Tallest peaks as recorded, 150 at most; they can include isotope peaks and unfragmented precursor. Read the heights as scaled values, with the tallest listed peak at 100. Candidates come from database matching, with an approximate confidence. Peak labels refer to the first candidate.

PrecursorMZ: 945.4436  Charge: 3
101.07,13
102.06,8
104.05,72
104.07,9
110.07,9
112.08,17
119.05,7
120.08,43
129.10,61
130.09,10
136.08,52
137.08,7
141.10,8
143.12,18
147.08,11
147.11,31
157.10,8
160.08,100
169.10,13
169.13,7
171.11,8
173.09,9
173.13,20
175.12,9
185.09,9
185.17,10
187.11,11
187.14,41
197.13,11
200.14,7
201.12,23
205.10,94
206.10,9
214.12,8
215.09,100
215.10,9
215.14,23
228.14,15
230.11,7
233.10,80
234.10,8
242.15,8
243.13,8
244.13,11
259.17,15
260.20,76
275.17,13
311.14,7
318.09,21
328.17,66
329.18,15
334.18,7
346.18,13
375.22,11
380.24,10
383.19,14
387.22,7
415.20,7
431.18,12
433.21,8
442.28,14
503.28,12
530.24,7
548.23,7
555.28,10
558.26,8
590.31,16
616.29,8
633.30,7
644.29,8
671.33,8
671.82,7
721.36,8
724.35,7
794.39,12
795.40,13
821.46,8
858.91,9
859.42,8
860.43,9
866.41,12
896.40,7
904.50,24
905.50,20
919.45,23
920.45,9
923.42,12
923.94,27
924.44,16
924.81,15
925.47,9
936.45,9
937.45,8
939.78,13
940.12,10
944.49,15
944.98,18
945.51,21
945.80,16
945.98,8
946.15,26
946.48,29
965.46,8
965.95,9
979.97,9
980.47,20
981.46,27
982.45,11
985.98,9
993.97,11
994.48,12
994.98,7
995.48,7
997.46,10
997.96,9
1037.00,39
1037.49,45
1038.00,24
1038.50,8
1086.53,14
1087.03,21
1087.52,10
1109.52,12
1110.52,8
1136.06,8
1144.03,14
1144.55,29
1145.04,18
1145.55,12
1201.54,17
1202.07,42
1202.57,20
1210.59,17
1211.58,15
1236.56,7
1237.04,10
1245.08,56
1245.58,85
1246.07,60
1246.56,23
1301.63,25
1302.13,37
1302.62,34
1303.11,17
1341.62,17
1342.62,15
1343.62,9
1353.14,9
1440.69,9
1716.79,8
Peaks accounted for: imm(E) (102.06) | imm(M) (104.05) | imm(F) (120.08) | y1-H2O (129.10) | y1-NH3 (130.09) | y1 (147.11) | LS-CO internal (173.13) | DV-CO internal (187.11) | TL-CO internal (187.14) | TL-H2O internal (197.13) | NL-CO internal (200.14) | LS internal (201.12) | a2 (205.10) | a2 13C (206.10) | VN internal (214.12) | b2-H2O (215.09) | DV internal (215.10) | TL internal (215.14) | NL internal (228.14) | b2 (233.10) | b2 13C (234.10) | y5-H2O++ (243.13) | KD internal (244.13) | y2 (260.20) | SDD internal (318.09) | b3-H2O (328.17) | b3 (346.18) | y3 (375.22) | b4-H2O (415.20) | LSDD internal (431.18) | b4 (433.21) | y5 (503.28) | b5-H2O (530.24) | b5 (548.23) | y10++ (555.28) | y6 (590.31) | y12++ (671.33) | y14++ (794.39) | y15++ (858.91) | y8 (866.41) | y16++ (923.42) | precursor-NH3+++ (939.78) | precursor-NH3+++ 13C (940.12) | y17++ (979.97) | y17++ 13C (980.47) | y9 (981.46) | y18++ (1037.00) | y18++ 13C (1037.49) | y18++ 13C2 (1038.00) | y18++ 13C3 (1038.50) | y19++ (1086.53) | y19++ 13C (1087.03) | y19++ 13C2 (1087.52) | y20++ (1144.03) | y21++ (1201.54) | y11 (1210.59) | y11 13C (1211.58) | y22++ (1245.08) | y22++ 13C (1245.58) | y22++ 13C2 (1246.07) | y22++ 13C3 (1246.56) | y23++ (1301.63) | y23++ 13C (1302.13) | y23++ 13C2 (1302.62) | y23++ 13C3 (1303.11) | y12 (1341.62) | y12 13C (1342.62) | y12 13C2 (1343.62) | y13 (1440.69) | y15 (1716.79)
Likeliest peptide: MTLSDDVNLEEFVMTKDEFSGADIK
Certainty: confident
Mods: none
Molecular formula: C122H192N28O45S2
Intensity explained: 61%
Organism: Marchantia polymorpha

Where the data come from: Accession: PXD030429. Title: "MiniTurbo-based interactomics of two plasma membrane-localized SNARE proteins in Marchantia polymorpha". Organism of origin: Marchantia polymorpha. The proteins had been digested by trypsin. The spectra come from Q Exactive, and fragmentation was by HCD.